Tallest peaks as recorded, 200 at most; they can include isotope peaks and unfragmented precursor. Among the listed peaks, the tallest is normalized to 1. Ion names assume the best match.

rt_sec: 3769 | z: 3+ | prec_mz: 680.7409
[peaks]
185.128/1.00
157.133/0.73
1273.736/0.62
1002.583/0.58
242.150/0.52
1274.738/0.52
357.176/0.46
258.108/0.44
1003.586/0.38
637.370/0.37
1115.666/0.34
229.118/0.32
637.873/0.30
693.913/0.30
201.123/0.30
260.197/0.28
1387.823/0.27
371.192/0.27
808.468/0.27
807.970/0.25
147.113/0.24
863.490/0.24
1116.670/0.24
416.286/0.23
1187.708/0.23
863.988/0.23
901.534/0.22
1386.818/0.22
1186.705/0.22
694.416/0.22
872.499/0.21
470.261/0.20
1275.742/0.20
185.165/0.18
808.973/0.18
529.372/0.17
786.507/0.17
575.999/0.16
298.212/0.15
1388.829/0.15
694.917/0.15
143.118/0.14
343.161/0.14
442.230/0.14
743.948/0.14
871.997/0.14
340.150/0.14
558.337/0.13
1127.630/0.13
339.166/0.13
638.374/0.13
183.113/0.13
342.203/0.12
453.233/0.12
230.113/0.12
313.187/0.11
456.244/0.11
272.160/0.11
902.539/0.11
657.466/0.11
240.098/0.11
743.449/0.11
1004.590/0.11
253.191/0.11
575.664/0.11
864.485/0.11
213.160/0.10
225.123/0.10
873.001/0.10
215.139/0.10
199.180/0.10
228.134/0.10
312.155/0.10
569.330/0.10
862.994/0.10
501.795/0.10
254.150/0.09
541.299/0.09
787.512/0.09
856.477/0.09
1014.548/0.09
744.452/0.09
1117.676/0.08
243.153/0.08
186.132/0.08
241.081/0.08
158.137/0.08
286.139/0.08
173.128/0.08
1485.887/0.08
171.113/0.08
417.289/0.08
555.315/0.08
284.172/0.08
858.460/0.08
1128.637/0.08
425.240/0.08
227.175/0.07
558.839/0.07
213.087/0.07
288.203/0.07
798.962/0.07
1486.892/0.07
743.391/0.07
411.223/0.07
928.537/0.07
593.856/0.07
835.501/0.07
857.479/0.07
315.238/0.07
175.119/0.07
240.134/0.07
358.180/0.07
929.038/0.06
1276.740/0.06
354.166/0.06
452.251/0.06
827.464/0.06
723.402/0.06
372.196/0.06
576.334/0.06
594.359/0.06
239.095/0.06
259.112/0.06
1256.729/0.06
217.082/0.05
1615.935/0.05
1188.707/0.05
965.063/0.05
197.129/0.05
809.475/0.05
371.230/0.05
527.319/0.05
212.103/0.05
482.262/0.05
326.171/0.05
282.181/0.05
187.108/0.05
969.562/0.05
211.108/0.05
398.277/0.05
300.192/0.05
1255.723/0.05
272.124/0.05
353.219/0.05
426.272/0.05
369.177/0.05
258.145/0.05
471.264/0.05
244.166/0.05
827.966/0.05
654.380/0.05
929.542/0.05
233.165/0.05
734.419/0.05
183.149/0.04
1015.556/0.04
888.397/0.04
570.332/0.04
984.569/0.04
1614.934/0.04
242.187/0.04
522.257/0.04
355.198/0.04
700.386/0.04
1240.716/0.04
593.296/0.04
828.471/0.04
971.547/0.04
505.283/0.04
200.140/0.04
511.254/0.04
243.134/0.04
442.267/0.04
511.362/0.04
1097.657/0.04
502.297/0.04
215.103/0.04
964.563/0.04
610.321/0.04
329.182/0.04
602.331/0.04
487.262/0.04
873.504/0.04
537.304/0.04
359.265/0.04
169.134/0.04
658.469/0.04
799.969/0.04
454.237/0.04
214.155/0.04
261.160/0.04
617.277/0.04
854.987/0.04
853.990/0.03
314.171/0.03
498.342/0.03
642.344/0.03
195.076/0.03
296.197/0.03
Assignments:
y1 +K: 147.113
y2 +I: 260.197
y3 +V: 359.265
y4 +G: 416.286
y5 +I: 529.372
y6 +K: 657.466
y7 +E: 786.507
y8 +D: 901.534
y9 +T: 1002.583
y9²⁺: 501.795
y10 +L: 1115.666
y10²⁺: 558.337
y11 +A: 1186.705
y11²⁺: 593.856
y12 +S: 1273.736
y12²⁺: 637.370
y13 +I: 1386.818
y13²⁺: 693.913
y14 +V: 1485.887
y14²⁺: 743.449
y15 +E: 1614.934
y15²⁺: 807.970
y16²⁺ +Q: 871.997
y17²⁺ +I: 928.537
b2 +LA: 185.128
b3 +I: 298.212
b4 +Q: 426.272
b5 +E: 555.315
b6 +V: 654.380
y2-H2O: 242.187
y4-H2O: 398.277
y8-H2O²⁺: 442.267
y9-H2O: 984.569
y10-H2O: 1097.657
y12-H2O: 1255.723
y15-H2O²⁺: 798.962
y16-H2O²⁺: 862.994
y16-NH3²⁺: 863.490
b5-H2O: 537.304
a2: 157.133
a5: 527.319
int. IG-CO: 143.118
int. IG: 171.113
int. IS-CO: 173.128
int. IS-H2O: 183.113
int. VI-CO: 185.165
int. LT-H2O: 197.129
int. IS: 201.123
int. EV-H2O: 211.108
int. VI: 213.160
int. IQ-CO: 214.155
int. LT: 215.139
int. TD: 217.082
int. EV: 229.118
int. QE-CO: 230.113
int. QE-H2O: 240.098
int. EK-H2O: 240.134
int. IQ: 242.150
int. ISA-H2O: 254.150
int. QE: 258.108
int. EK: 258.145
int. ISA: 272.160
int. VIS-H2O: 282.181
int. VIS: 300.192
int. AIQ: 313.187
int. QEV-H2O: 339.166
int. EVI: 342.203
int. EKI-H2O: 353.219
int. QEV: 357.176
int. IQE: 371.192
int. EKI: 371.230
int. AIQE: 442.230
int. IQEV: 470.261
a2 M+1: 158.137
b2 M+1: 186.132
int. IQ M+1: 243.153
int. QE M+1: 259.112
int. QEV M+1: 358.180
int. IQE M+1: 372.196
y4 M+1: 417.289
int. IQEV M+1: 471.264
y9²⁺ M+1: 502.297
y10²⁺ M+1: 558.839
y11²⁺ M+1: 594.359
y12²⁺ M+1: 637.873
y12²⁺ M+2: 638.374
y6 M+1: 658.469
y13²⁺ M+1: 694.416
y13²⁺ M+2: 694.917
y14²⁺ M+1: 743.948
y14²⁺ M+2: 744.452
y7 M+1: 787.512
y15²⁺ M+1: 808.468
y15²⁺ M+2: 808.973
y15²⁺ M+3: 809.475
y16-NH3²⁺ M+1: 863.988
y16-NH3²⁺ M+2: 864.485
y16²⁺ M+1: 872.499
y16²⁺ M+2: 873.001
y16²⁺ M+3: 873.504
y8 M+1: 902.539
y17²⁺ M+1: 929.038
y17²⁺ M+2: 929.542
y9 M+1: 1003.586
y9 M+2: 1004.590
y10 M+1: 1116.670
y10 M+2: 1117.676
y11 M+1: 1187.708
y11 M+2: 1188.707
y12-H2O M+1: 1256.729
y12 M+1: 1274.738
y12 M+2: 1275.742
y12 M+3: 1276.740
y13 M+1: 1387.823
y13 M+2: 1388.829
y14 M+1: 1486.892
y15 M+1: 1615.935
Sequences that fit:
1. LAIQEVISALTDEKIGVIK 99%
Modified residues: none
Bond coverage: 17 of 18
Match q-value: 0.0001
Species: Acetivibrio thermocellus
Order not fixed by the main ion series: L1-A2

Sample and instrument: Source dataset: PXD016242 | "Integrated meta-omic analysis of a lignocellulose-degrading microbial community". Cells separated from substrate by centrifugation, bead-beating lysis, SDS-PAGE with each lane cut into 16 slices, in-gel trypsin digestion, C18 desalting; nanoLC-MS/MS on Q Exactive, 90 min gradient, data-dependent top-10, label-free quantification. Sample details: organism: SEM1b microbial consortium (Ruminiclostridium thermocellum, Coprothermobacter proteolyticus, Methanothermobacter thermautotrophicus and others); material: cells from culture; medium: spruce cellulose medium; time: 23 h. Digested with trypsin. The measurements used Q Exactive as the mass spectrometer and HCD for fragmentation.